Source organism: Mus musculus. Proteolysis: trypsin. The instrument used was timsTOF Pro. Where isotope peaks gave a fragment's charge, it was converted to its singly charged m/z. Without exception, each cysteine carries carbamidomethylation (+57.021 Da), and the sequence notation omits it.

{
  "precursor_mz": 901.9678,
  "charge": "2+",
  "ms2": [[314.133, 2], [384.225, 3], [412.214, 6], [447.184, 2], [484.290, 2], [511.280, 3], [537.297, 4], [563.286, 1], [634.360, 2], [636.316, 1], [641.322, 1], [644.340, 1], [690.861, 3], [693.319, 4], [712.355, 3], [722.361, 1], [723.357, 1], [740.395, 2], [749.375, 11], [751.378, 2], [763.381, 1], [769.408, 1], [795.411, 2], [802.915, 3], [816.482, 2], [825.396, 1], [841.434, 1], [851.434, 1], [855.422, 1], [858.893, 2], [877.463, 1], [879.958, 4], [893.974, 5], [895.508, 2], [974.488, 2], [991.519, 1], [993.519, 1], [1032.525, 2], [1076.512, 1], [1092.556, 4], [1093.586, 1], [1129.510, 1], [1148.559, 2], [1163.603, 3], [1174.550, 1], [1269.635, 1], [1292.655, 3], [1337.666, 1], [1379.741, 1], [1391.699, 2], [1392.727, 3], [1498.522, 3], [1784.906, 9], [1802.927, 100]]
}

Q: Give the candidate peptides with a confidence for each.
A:
1. TPNVVEATNKPDLYNK (0.99)

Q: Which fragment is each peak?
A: 412.214 = b4; 511.280 = b5; 537.297 = y4; 749.375 = y6; 763.381 = b14-17^2+; 802.915 = y14^2+; 851.434 = y15^2+; 877.463 = y7; 974.488 = y8-17; 991.519 = y8; 1092.556 = y9; 1163.603 = y10; 1292.655 = y11; 1391.699 = y12

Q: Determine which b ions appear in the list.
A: b4 and b5.

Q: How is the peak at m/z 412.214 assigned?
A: The peak at m/z 412.214 belongs to b4, i.e. the first 4 residues (TPNV), charge 1+.